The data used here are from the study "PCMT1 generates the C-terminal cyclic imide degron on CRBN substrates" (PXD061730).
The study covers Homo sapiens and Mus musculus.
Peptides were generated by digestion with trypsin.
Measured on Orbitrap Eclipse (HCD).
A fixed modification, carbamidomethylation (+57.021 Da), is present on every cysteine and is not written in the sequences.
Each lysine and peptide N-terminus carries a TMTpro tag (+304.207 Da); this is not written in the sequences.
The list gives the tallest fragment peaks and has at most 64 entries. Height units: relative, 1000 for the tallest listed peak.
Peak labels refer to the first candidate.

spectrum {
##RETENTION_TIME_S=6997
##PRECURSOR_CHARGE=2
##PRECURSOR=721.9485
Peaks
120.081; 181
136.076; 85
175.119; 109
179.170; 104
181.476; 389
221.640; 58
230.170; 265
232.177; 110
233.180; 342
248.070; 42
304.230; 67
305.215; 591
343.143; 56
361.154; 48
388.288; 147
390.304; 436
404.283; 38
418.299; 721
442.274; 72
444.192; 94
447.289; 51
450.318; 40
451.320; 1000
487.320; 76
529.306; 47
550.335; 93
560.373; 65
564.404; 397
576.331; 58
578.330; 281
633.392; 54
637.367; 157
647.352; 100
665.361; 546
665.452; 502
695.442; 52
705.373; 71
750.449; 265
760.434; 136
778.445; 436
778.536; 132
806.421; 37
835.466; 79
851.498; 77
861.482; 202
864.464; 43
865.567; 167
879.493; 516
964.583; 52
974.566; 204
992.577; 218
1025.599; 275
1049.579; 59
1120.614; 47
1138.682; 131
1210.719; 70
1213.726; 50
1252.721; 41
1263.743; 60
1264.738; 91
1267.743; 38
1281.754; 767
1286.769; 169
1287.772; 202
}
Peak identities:
451.320 y1
564.404 y2
665.452 y3
778.536 y4
865.567 y5
1025.599 y6
418.299 b1
578.330 b2
665.361 b3
778.445 b4
879.493 b5
992.577 b6
647.352 b3-18
760.434 b4-18
861.482 b5-18
974.566 b6-18
390.304 a1
550.335 a2
637.367 a3
750.449 a4
851.498 a5
964.583 a6
248.070 int CS
343.143 int CSL-18
361.154 int CSL
305.215 cleaved tag
ID: LCSLTLK, 0.99
PTMs: only the fixed ones; Molecular formula: C52[13C]14H117N11[15N]4O17S; Monoisotopic mass: 1441.8824 Da; Mass error: +0.1 ppm; Matched intensity: 63%; Bonds covered: 6 of 6; Observed mass: 1441.882 Da